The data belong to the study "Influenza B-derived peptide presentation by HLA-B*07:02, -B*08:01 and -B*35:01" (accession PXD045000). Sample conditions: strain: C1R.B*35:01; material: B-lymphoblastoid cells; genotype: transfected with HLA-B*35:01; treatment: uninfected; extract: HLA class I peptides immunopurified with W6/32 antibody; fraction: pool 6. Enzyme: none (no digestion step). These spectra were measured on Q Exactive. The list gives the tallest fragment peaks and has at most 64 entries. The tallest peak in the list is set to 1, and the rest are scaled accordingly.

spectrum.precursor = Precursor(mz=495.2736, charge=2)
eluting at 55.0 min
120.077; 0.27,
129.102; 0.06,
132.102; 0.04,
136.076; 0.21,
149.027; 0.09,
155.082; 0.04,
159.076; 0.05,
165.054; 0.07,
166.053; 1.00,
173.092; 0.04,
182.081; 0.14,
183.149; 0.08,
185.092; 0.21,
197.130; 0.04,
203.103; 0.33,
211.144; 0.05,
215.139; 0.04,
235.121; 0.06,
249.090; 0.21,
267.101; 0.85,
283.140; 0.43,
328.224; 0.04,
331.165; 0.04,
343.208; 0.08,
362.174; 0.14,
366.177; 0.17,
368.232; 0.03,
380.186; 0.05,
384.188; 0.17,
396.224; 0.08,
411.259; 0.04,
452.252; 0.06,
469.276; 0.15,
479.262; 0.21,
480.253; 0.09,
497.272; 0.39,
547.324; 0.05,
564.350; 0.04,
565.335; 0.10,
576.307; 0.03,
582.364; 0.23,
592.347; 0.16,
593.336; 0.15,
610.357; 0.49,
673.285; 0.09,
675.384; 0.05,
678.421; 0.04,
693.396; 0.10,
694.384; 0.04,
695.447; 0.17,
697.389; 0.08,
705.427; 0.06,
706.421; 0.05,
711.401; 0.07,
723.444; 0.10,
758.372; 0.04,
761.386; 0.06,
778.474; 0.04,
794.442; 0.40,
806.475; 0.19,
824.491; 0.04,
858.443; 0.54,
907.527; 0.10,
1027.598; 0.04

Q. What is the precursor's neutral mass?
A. First m/z − 1.00728, then × 2: 988.533 Da.

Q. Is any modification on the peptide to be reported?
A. Yes. To be listed: oxidation on M9.

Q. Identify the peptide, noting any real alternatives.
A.
1. LPGQTLLTM(ox) 0.99

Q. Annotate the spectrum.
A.
m/z 155.082: internal PG
m/z 166.053: y1
m/z 183.149: a2
m/z 197.130: internal TL-18
m/z 203.103: y2-64
m/z 211.144: b2
m/z 215.139: internal TL
m/z 249.090: y2-18
m/z 267.101: y2
m/z 283.140: internal PGQ
m/z 328.224: internal TLL
m/z 362.174: y3-18
m/z 368.232: a4
m/z 380.186: y3
m/z 384.188: internal PGQT
m/z 396.224: b4
m/z 469.276: a5
m/z 479.262: b5-18
m/z 497.272: b5
m/z 576.307: y5-18
m/z 582.364: a6
m/z 592.347: b6-18
m/z 593.336: b6-17
m/z 610.357: b6
m/z 695.447: a7
m/z 705.427: b7-18
m/z 706.421: b7-17
m/z 723.444: b7
m/z 761.386: y7-18
m/z 806.475: b8-18
m/z 824.491: b8
m/z 858.443: y8-18